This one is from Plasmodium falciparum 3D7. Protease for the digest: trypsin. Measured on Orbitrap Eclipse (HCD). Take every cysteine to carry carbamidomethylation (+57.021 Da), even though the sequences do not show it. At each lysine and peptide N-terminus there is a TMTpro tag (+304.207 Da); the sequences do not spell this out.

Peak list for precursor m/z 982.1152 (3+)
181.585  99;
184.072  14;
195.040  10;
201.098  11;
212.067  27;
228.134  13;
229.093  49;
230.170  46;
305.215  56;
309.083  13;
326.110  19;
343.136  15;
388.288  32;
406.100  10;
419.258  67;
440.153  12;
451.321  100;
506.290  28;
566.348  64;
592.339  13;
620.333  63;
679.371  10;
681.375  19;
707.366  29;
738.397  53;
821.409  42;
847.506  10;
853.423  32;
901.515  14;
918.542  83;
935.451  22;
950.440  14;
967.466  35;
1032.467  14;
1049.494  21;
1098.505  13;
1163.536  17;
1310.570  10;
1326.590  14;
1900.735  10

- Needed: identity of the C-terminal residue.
  Lysine, K.

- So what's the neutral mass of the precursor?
  Take the m/z, subtract 1.00728, multiply what remains by 3, and you get 2943.324 Da.

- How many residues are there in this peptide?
  Residues: 21.

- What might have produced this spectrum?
  #1 NSNSNNNNNNNINNMNDGDDK (99%)

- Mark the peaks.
  451.321 (y1) | 419.258 (b1) | 566.348 (y2) | 620.333 (b3) | 305.215 (cleaved tag) | 738.397 (y4) | 229.093 (int NN) | 821.409 (b5) | 967.466 (y6) | 853.423 (y5) | 707.366 (b4) | 506.290 (b2) | 935.451 (b6) | 1049.494 (b7) | 681.375 (y3) | 1163.536 (b8) | 343.136 (int NNN) | 1326.590 (y9) | 1032.467 (b7-NH3) | 950.440 (y6-NH3) | 592.339 (a3) | 1098.505 (y7) | 228.134 (int NI) | 201.098 (int NN-CO) | 679.371 (a4)

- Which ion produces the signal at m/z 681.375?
  m/z 681.375 = y3; the last 3 residues (DDK), charge 1+.

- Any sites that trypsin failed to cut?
  Zero missed sites.